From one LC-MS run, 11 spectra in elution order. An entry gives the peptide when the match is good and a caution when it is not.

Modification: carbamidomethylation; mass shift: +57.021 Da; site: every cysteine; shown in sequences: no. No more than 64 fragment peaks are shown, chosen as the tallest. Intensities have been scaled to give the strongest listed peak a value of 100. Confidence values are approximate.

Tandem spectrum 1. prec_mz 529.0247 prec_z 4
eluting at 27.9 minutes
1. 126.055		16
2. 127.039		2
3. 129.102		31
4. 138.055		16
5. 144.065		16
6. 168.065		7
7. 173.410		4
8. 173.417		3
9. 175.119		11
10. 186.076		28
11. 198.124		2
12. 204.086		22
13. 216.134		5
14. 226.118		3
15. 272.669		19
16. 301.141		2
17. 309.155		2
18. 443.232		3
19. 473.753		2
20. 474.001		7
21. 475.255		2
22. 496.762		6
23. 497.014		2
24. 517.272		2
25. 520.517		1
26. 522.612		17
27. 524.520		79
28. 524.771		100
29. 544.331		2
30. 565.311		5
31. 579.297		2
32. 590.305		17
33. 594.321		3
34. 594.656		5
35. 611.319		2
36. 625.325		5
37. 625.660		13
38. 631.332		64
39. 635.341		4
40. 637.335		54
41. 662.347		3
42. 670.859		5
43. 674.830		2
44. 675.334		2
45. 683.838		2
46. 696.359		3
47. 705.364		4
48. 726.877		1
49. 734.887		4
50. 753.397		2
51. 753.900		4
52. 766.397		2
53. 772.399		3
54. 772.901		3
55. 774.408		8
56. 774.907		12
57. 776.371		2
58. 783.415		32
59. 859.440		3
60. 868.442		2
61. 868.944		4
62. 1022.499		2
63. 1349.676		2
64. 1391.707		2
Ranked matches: {"ESKPQAGTARPQDVNRR with O-linked sugar of composition HexNAc1 (+203.079 Da); the site is not settled": 0.90}
Neutral mass: 2112.070 Da
Marked peaks: HexNAc fragment oxonium = 138.055, HexNAc fragment oxonium = 144.065, HexNAc-2H2O oxonium = 168.065, y_1 = 175.119, HexNAc-H2O oxonium = 186.076, int. PQ-CO = 198.124, HexNAc oxonium = 204.086, int. SK = 216.134, int. PQ = 226.118, y_4^2 = 272.669, y_14^3 = 522.612, y_4 = 544.331, y_15^3 = 565.311, b_16^3 = 579.297, y_16^3 = 594.321, y_16^3 isotope = 594.656, y_11^2 = 635.341, Y0^3 = 637.335, y_12-NH3^2 = 662.347, y_12^2 = 670.859, b_13-H2O^2 = 674.830, b_13-H2O^2 isotope = 675.334, b_13^2 = 683.838, y_13^2 = 734.887, y_14-H2O^2 = 774.408, y_14-NH3^2 = 774.907, y_14^2 = 783.415, b_16-H2O^2 = 859.440, b_16^2 = 868.442, b_16^2 isotope = 868.944

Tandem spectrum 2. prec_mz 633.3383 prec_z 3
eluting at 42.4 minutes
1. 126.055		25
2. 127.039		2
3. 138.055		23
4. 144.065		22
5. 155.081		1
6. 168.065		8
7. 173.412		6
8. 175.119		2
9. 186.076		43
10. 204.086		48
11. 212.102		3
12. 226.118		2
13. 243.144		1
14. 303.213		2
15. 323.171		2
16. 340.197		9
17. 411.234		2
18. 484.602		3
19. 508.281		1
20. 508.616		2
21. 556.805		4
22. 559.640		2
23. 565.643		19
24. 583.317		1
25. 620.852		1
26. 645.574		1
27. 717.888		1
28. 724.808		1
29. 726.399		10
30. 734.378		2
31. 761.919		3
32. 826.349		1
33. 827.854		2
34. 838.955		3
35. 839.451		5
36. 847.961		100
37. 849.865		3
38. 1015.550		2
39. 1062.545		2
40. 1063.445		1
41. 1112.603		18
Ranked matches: {"ATAPNKPPALSNTEKR and O-linked sugar of composition HexNAc1 (+203.079 Da), position not fixed by the fragments": 0.90}
Neutral mass: 1896.993 Da
Marked peaks: HexNAc fragment oxonium = 138.055, HexNAc fragment oxonium = 144.065, b_2-H2O = 155.081, HexNAc-2H2O oxonium = 168.065, y_1 = 175.119, HexNAc-H2O oxonium = 186.076, HexNAc oxonium = 204.086, int. PN = 212.102, b_3-H2O = 226.118, int. NK = 243.144, y_2 = 303.213, b_4-H2O = 323.171, int. PNK = 340.197, int. APNK = 411.234, y_13^3 = 484.602, y_9^2 = 508.281, y_10^2 = 556.805, Y0^3 = 565.643, b_6 = 583.317, y_11^2 = 620.852, y_13-NH3^2 = 717.888, y_13^2 = 726.399, y_6 = 734.378, y_14^2 = 761.919, Y0^2 = 847.961, y_9 = 1015.550, y_10 = 1112.603

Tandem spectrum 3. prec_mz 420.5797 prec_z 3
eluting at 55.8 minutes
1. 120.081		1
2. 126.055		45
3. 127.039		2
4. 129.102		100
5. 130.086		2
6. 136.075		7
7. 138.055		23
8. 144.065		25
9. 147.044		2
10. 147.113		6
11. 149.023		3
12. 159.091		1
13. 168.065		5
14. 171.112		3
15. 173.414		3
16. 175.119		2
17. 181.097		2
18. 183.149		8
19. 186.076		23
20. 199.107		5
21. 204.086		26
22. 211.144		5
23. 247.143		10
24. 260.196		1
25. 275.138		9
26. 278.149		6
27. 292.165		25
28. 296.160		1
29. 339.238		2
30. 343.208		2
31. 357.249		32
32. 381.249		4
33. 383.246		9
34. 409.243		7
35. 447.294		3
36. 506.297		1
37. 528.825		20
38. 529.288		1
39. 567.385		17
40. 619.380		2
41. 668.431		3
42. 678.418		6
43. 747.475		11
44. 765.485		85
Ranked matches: {"YKPT(O-HexNAc1)PIPIK": 0.90}
Precursor mass error: -0.0 ppm
Bonds covered: 7 of 8
Neutral mass: 1258.717 Da
Order not fixed by the main ion series: P5-I6
Marked peaks: y_1-H2O = 129.102, y_1-NH3 = 130.086, imm Y = 136.075, HexNAc fragment oxonium = 138.055, HexNAc fragment oxonium = 144.065, y_1 = 147.113, HexNAc-2H2O oxonium = 168.065, int. PT-CO = 171.112, int. PT-H2O = 181.097, int. PI-CO = 183.149, HexNAc-H2O oxonium = 186.076, int. PT = 199.107, HexNAc oxonium = 204.086, int. PI = 211.144, y_2 = 260.196, b_2-NH3 = 275.138, int. PTP-H2O = 278.149, b_2 = 292.165, int. PTP = 296.160, y_3-H2O = 339.238, y_3 = 357.249, y_7^2 = 383.246, int. PTPI = 409.243, y_8^2 = 447.294, int. PTPIP = 506.297, Y0^2 = 528.825, y_5 = 567.385, int. PTPIPI = 619.380, y_6 = 668.431, y_7-H2O = 747.475, y_7 = 765.485

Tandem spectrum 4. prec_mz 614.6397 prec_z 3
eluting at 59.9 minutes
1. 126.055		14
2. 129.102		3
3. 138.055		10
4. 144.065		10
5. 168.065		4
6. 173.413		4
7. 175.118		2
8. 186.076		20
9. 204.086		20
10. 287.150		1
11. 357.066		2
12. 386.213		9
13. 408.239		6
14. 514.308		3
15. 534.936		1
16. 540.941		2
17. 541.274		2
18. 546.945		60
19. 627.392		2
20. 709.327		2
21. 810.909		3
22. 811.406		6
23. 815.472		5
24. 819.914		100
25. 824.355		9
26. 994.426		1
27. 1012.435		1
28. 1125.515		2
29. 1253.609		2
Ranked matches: {"FREFEDSTLKPNR with O-linked sugar of composition HexNAc1 (+203.079 Da) (unlocalised)": 0.90}
Neutral mass: 1840.897 Da
Marked peaks: HexNAc fragment oxonium = 138.055, HexNAc fragment oxonium = 144.065, HexNAc-2H2O oxonium = 168.065, y_1 = 175.118, HexNAc-H2O oxonium = 186.076, HexNAc oxonium = 204.086, b_2-NH3 = 287.150, y_3 = 386.213, y_7^2 = 408.239, y_4 = 514.308, Y0^3 = 546.945, y_5 = 627.392, b_5 = 709.327, y_7 = 815.472, Y0^2 = 819.914, b_6 = 824.355, b_8-H2O = 994.426, b_8 = 1012.435, b_9 = 1125.515, b_10 = 1253.609

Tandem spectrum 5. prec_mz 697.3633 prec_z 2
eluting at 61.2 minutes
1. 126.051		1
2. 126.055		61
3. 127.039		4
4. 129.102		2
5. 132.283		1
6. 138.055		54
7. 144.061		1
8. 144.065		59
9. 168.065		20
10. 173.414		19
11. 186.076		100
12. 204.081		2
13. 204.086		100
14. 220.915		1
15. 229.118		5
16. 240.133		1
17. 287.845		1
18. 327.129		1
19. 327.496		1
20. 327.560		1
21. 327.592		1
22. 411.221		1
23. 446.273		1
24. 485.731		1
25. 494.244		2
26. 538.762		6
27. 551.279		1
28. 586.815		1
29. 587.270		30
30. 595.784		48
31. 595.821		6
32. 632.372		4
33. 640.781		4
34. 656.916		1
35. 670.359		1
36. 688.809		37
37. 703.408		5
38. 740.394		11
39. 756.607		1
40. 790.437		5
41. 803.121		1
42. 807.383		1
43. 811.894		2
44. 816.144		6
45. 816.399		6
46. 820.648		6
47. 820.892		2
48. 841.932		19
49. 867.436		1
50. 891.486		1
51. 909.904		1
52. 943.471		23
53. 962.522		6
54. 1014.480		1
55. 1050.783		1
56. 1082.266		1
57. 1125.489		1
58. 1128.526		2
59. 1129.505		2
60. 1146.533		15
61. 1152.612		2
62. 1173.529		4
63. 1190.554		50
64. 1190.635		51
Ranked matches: {"IDATSASVLASR with O-linked sugar of composition HexNAc1 (+203.079 Da) (unlocalised)": 0.90}
Neutral mass: 1392.712 Da
Marked peaks: HexNAc fragment oxonium = 138.055, HexNAc fragment oxonium = 144.065, HexNAc-2H2O oxonium = 168.065, HexNAc-H2O oxonium = 186.076, HexNAc oxonium = 204.086, b_2 = 229.118, y_4 = 446.273, Y0^2 = 595.821, y_6 = 632.372, y_7 = 703.408, y_8 = 790.437, y_9 = 891.486, y_10 = 962.522, Y0 = 1190.635

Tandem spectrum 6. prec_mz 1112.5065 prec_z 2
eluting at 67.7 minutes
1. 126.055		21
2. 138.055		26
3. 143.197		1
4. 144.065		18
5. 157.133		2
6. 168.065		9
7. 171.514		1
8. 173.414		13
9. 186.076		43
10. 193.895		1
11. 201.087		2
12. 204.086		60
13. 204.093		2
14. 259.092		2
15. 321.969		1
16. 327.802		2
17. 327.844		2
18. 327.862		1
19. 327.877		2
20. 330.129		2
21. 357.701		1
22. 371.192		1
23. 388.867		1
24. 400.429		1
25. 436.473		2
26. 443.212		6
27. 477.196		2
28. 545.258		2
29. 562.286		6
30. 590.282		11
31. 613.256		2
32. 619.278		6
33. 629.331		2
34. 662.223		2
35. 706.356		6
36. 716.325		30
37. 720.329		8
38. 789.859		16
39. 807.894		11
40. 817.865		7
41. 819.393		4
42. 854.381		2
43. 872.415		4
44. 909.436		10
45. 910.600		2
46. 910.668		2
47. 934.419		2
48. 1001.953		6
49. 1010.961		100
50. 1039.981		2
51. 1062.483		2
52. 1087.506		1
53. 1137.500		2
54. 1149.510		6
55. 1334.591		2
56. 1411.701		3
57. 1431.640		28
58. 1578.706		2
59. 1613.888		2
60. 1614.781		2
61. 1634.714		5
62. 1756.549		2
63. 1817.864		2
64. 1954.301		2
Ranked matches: {"LAEEFPGQSQDVTGGSQDR + O-linked sugar of composition HexNAc1 (+203.079 Da) (site open)": 0.90}
Neutral mass: 2222.998 Da
Marked peaks: HexNAc fragment oxonium = 138.055, HexNAc fragment oxonium = 144.065, a_2 = 157.133, HexNAc-2H2O oxonium = 168.065, HexNAc-H2O oxonium = 186.076, int. AE = 201.087, HexNAc oxonium = 204.086, int. EE = 259.092, int. AEE = 330.129, b_4 = 443.212, int. AEEF = 477.196, a_5 = 562.286, b_5 = 590.282, int. PGQSQD = 613.256, y_6 = 619.278, y_14^2 = 716.325, y_7 = 720.329, y_15^2 = 789.859, y_8 = 819.393, y_16^2 = 854.381, b_8 = 872.415, y_9 = 934.419, Y0^2 = 1010.961, y_10 = 1062.483, b_10 = 1087.506, y_11 = 1149.510, y_13 = 1334.591, y_14 = 1431.640, y_15 = 1578.706

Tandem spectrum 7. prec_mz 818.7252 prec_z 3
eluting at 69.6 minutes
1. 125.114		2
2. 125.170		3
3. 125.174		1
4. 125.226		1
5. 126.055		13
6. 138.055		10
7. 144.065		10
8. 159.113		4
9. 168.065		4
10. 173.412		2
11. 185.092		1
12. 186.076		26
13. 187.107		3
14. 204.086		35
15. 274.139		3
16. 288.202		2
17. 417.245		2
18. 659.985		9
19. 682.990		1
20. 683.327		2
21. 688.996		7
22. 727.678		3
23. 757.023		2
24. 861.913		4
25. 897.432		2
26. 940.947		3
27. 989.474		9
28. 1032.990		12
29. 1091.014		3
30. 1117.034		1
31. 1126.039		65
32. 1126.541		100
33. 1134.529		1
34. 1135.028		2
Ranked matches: no reliable match
Neutral mass: 2453.154 Da

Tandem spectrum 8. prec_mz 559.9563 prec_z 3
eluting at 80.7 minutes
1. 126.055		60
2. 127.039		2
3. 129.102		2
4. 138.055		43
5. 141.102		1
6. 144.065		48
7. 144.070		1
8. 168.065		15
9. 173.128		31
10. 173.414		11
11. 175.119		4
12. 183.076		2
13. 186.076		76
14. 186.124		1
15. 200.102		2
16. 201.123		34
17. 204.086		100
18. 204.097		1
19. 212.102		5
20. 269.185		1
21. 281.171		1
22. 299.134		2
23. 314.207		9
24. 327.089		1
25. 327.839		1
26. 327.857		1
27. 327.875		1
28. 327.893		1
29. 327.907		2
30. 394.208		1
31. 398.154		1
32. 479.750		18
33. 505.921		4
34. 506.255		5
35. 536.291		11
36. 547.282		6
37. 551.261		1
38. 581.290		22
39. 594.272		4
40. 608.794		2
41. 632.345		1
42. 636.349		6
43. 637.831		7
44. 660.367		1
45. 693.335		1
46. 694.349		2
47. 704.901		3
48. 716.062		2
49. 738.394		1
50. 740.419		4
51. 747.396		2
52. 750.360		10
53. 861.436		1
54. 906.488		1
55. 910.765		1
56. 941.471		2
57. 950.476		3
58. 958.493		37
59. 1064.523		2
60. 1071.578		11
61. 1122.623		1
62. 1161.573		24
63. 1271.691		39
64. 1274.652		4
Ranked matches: {"SILPNSLGVSER, carrying O-linked sugar of composition HexNAc2 (+406.159 Da) at an undetermined site": 0.90}
Neutral mass: 1676.847 Da
Marked peaks: HexNAc fragment oxonium = 138.055, HexNAc fragment oxonium = 144.065, y_2-NH3^2 = 144.070, HexNAc-2H2O oxonium = 168.065, a_2 = 173.128, y_1 = 175.119, HexNAc-H2O oxonium = 186.076, b_2 = 201.123, HexNAc oxonium = 204.086, int. PN = 212.102, int. PNS = 299.134, b_3 = 314.207, y_9^2 = 479.750, y_10^2 = 536.291, y_5 = 547.282, Y0^2 = 636.349, y_6 = 660.367, y_7 = 747.396, y_8 = 861.436, y_9-NH3 = 941.471, y_9 = 958.493, y_10 = 1071.578, Y0 = 1271.691

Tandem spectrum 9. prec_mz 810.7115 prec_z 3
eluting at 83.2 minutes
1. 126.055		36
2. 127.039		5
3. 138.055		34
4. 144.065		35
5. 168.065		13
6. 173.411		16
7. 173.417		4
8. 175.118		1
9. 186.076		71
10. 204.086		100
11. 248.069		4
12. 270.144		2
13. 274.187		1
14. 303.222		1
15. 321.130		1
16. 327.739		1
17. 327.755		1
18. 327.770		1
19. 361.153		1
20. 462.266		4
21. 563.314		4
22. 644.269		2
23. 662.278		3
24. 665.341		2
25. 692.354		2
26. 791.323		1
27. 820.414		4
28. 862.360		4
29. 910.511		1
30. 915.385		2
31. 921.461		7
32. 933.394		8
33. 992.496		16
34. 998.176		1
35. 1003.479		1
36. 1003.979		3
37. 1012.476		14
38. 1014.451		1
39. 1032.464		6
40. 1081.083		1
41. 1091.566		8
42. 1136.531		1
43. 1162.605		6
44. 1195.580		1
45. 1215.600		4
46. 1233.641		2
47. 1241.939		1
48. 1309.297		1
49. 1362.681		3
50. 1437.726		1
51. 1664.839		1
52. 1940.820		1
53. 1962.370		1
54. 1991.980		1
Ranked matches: {"SCLTEAEAAVATQETSTVR plus O-linked sugar of composition HexNAc2 (+406.159 Da), site not determined": 0.90}
Neutral mass: 2429.113 Da
Marked peaks: HexNAc fragment oxonium = 138.055, HexNAc fragment oxonium = 144.065, HexNAc-2H2O oxonium = 168.065, y_1 = 175.118, HexNAc-H2O oxonium = 186.076, HexNAc oxonium = 204.086, b_2 = 248.069, y_2 = 274.187, b_3 = 361.153, y_4 = 462.266, y_5 = 563.314, b_6-H2O = 644.269, b_6 = 662.278, y_6 = 692.354, b_7 = 791.323, y_7 = 820.414, b_8 = 862.360, b_9-H2O = 915.385, y_8 = 921.461, b_9 = 933.394, y_9 = 992.496, Y0^2 = 1012.476, b_10-H2O = 1014.451, b_10 = 1032.464, y_10 = 1091.566, y_11 = 1162.605, y_12 = 1233.641, y_13 = 1362.681

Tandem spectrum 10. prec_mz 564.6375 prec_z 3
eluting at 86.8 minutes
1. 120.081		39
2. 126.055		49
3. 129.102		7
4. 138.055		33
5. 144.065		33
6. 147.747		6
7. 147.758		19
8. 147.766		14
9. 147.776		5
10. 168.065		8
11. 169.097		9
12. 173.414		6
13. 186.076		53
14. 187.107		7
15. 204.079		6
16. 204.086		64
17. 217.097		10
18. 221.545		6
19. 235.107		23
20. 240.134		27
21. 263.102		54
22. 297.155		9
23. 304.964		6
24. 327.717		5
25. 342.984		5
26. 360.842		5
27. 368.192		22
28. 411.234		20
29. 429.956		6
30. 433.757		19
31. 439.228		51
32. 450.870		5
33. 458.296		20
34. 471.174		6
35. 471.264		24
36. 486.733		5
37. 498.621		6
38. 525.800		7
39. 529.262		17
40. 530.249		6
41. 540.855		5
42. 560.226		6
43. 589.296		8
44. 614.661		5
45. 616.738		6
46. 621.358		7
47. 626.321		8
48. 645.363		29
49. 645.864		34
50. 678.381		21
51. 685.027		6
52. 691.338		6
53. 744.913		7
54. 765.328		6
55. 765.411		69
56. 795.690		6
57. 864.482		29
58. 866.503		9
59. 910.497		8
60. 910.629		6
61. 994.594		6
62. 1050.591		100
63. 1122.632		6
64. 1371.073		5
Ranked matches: no peptide assigned
Neutral mass: 1690.891 Da

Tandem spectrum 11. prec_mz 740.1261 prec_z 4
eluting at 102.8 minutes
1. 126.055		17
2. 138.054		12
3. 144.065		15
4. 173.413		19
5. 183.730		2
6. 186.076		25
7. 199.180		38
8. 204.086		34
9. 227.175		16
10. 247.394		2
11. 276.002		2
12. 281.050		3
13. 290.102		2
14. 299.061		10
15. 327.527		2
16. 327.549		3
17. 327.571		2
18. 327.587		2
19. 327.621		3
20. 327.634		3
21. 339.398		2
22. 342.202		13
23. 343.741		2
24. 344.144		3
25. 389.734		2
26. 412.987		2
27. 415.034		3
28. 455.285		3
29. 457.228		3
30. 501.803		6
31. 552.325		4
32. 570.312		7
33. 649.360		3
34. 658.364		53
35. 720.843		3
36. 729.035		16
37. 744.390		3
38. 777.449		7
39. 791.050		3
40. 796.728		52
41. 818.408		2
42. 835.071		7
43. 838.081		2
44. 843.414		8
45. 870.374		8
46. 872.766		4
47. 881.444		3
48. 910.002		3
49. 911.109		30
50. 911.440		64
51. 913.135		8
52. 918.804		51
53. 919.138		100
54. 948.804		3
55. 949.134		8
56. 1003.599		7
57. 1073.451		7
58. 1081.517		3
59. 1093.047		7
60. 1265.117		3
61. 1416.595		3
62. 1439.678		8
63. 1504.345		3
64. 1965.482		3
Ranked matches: no peptide assigned
Neutral mass: 2956.475 Da

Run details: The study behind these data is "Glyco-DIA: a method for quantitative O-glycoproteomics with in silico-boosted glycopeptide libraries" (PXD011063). The sample derives from Homo sapiens. Method development for quantitative O-glycoproteomics using data-independent acquisition with a spectral library of core1 O-glycopeptides built from cell lines and human serum. Serum digested with trypsin after RapiGest, reduction and alkylation; C18 cleanup; neuraminidase desialylation; Jacalin lectin weak affinity chromatography for T/Tn glycopeptides; high-pH fractionation; Orbitrap Fusion HCD DDA. Conditions of this sample: material: cells; extract: tryptic digest, VVA lectin enrichment (Tn glycopeptides). For digestion, trypsin was used. Which instrument and fragmentation? Orbitrap Fusion and HCD.